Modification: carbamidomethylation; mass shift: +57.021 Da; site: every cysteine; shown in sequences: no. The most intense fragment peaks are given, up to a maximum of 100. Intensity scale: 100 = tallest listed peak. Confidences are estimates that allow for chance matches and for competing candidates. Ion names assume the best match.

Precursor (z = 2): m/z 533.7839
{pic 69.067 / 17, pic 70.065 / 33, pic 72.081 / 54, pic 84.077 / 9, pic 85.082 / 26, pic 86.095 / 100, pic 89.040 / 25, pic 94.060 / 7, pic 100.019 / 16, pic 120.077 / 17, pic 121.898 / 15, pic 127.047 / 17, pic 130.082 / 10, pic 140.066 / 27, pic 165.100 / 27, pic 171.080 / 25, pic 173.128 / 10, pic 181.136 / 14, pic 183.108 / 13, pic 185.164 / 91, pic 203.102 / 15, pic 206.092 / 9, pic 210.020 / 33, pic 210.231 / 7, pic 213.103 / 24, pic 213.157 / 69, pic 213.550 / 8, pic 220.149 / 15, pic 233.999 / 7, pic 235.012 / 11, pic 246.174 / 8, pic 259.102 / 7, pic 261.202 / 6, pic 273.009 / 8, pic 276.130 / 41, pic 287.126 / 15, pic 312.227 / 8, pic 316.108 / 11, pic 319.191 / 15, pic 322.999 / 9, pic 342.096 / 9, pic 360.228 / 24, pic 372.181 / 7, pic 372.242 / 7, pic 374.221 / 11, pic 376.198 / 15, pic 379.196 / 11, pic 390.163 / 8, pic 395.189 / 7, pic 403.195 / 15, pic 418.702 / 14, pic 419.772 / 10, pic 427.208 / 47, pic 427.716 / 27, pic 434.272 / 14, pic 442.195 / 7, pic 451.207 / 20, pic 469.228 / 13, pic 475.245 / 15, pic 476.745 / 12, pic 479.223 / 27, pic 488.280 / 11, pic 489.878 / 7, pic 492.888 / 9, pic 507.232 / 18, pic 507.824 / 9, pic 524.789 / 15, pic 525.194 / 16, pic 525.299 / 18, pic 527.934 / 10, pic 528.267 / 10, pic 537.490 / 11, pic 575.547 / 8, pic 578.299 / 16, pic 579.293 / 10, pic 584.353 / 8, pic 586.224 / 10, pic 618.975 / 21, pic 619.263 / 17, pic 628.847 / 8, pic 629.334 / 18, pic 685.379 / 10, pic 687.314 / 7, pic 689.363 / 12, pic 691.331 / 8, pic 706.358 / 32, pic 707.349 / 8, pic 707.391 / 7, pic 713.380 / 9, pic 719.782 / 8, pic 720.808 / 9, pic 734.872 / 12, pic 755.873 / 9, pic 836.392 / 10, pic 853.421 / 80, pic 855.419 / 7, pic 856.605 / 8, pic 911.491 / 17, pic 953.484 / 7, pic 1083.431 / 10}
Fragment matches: 319.191 y3 +TAK; 479.223 y4 +C; 578.299 y5 +V; 706.358 y6 +Q; 853.421 y7 +F; 427.208 y7²⁺; 476.745 y8²⁺ +V; 213.157 b2 +LV; 360.228 b3 +F; 488.280 b4 +Q; 836.392 y7-NH3; 418.702 y7-NH3²⁺; 185.164 a2; 72.081 V immonium; 86.095 L/I immonium; 120.077 F immonium
Peptide call: LVFQVCTAK selected as M+1
Confidence in the match: very low, 25%
Next best: LVFQ[Deamidated]VCTAK, very low, 15%
The extra dalton could be deamidation or an isotope peak.
Precursor neutral mass: 1065.553 Da (M+1 peak)

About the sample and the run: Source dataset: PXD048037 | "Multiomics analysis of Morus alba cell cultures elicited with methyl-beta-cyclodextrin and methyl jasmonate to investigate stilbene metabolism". Origin (species): Morus alba. Sample details: material: suspension culture cells; extract: total protein, phenol extraction, tryptic digest. Enzyme: trypsin. Fragmentation by CID; spectra measured on 6550 iFunnel Q-TOF LC/MS.